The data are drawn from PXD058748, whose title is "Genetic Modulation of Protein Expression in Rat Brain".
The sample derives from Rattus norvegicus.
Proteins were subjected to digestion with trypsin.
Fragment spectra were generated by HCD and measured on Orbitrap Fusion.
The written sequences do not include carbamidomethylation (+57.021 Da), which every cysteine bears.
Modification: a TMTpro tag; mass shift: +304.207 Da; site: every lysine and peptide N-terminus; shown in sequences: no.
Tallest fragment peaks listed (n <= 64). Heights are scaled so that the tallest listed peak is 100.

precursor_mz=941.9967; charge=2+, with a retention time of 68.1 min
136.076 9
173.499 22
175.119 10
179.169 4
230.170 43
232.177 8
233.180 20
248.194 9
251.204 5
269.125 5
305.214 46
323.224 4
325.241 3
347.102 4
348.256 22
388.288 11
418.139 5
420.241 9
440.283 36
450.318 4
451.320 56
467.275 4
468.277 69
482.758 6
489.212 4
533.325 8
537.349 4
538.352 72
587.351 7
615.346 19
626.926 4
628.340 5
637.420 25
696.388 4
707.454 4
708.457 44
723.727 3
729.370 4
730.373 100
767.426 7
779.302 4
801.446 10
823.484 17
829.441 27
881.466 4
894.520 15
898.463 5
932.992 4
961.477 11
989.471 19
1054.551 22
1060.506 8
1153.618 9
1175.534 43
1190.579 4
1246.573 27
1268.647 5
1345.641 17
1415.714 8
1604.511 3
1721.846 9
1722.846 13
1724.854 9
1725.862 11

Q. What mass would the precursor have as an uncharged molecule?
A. It is 1881.979 Da, since (m/z − 1.00728) × 2 gives that value.

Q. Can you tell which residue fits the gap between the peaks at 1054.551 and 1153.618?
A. The residue mass of valine (V) is 99.068, which matches the gap of 99.067.

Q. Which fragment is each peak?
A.
451.320  y_1
538.352  y_2
637.420  y_3
708.457  y_4
823.484  y_5
894.520  y_6
1054.551  y_7
1153.618  y_8
1268.647  y_9
1415.714  y_10
468.277  b_1
615.346  b_2
730.373  b_3
829.441  b_4
989.471  b_5
1060.506  b_6
1175.534  b_7
1246.573  b_8
1345.641  b_9
440.283  a_1
587.351  a_2
801.446  a_4
961.477  a_5
932.992  prec-H2O^2
347.102  CAD internal
418.139  CADA internal
136.076  imm(Y)
305.214  tag ion

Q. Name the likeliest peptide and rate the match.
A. YFDVCADAVSK (prob. 99%)

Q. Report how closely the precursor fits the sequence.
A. Calculated m/z: 941.9969; error: -0.2 ppm.

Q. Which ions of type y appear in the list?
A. y1, y2, y3, y4, y5, y6, y7, y8, y9 and y10.

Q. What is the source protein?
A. Ceramide transfer protein (Cert1, D4ACN6), residues 308 to 318.